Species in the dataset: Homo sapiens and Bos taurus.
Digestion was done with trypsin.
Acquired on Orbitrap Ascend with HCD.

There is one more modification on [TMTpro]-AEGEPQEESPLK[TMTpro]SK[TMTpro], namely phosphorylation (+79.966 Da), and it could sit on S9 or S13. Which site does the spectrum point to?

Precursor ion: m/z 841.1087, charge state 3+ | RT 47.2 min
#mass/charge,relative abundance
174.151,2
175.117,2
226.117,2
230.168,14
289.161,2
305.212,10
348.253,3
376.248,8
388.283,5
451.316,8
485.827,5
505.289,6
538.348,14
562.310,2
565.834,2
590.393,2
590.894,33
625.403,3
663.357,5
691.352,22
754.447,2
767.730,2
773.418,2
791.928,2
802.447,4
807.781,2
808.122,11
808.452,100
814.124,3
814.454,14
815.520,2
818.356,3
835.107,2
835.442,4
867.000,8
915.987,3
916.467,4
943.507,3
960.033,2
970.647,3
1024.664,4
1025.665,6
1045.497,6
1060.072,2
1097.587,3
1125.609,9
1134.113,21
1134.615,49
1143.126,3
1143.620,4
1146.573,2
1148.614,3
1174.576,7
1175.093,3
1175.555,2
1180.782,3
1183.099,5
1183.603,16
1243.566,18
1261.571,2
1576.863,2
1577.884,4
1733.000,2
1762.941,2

Modification site S9, peptide [TMTpro]-AEGEPQEES[Phospho]PLK[TMTpro]SK[TMTpro]. The ion evidence from y3^2 at 485.827, y2 at 538.348 and y5^2 at 590.894 matches a modified S9 and not a modification on S13.

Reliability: 0.99
Annotation: 226.117 (PQ internal) | 305.212 (intact tag) | 348.253 (a1) | 376.248 (b1) | 451.316 (y1) | 485.827 (y3^2) | 505.289 (b2) | 538.348 (y2) | 562.310 (b3) | 590.894 (y5^2) | 625.403 (y6-H3PO4^2) | 663.357 (a4) | 691.352 (b4) | 754.447 (y8-H3PO4^2) | 808.452 (p-H3PO4^3) | 835.107 (p-H2O^3) | 835.442 (p-NH3^3) | 867.000 (y10-H3PO4^2) | 915.987 (y10^2) | 916.467 (b6) | 943.507 (b12-H3PO4^2) | 960.033 (y12-H3PO4^2) | 970.647 (y3) | 1045.497 (b7) | 1180.782 (y5) | 1243.566 (b9-H3PO4) | 1733.000 (y10-H3PO4)